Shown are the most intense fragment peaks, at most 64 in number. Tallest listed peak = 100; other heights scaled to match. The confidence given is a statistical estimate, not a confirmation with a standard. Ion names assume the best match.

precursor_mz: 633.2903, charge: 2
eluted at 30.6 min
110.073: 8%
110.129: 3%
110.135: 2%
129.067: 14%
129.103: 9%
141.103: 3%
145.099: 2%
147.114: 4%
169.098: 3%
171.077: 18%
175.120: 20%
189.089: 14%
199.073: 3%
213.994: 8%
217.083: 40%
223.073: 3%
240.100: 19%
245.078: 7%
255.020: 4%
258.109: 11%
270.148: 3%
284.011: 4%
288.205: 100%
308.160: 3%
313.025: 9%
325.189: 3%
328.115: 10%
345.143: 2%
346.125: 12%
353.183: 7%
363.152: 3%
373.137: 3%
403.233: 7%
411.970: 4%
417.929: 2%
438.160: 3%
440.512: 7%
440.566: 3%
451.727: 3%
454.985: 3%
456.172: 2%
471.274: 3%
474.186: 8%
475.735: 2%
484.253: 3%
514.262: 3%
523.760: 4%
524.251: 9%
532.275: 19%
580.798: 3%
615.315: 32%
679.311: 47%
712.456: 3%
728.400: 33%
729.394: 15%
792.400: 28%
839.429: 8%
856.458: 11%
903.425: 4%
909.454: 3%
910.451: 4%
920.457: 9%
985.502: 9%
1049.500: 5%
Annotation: 175.120 (y1), 189.089 (a2), 199.073 (b2-H2O), 217.083 (b2), 240.100 (int(EQ-H2O)), 245.078 (int(DE)), 258.109 (int(EQ)), 288.205 (y2), 328.115 (b3-H2O), 346.125 (b3), 373.137 (int(DEQ)), 403.233 (y3), 451.727 (y7-H2O++), 456.172 (b4-H2O), 474.186 (b4), 514.262 (y4-H2O), 532.275 (y4), 615.315 (y5-CH4SO), 679.311 (y5), 728.400 (y6-CH4SO), 792.400 (y6), 856.458 (y7-CH4SO), 903.425 (y7-NH3), 920.457 (y7), 985.502 (y8-CH4SO), 1049.500 (y8)
Top hit: TDEQIM(ox)EDLR
Confidence in the match: 99%
Modified residues: oxidation on M6; Molecular formula: C50H84N14O22S; Calculated mass: 1264.5605 Da; Precursor error: +4.4 ppm; From protein: Sin3 histone deacetylase corepressor complex component SDS3 (SUDS3, Q9H7L9); Protein's organism: Homo sapiens; Precursor neutral mass: 1264.566 Da

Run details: The specimen is from Homo sapiens. Fragmentation was carried out by HCD.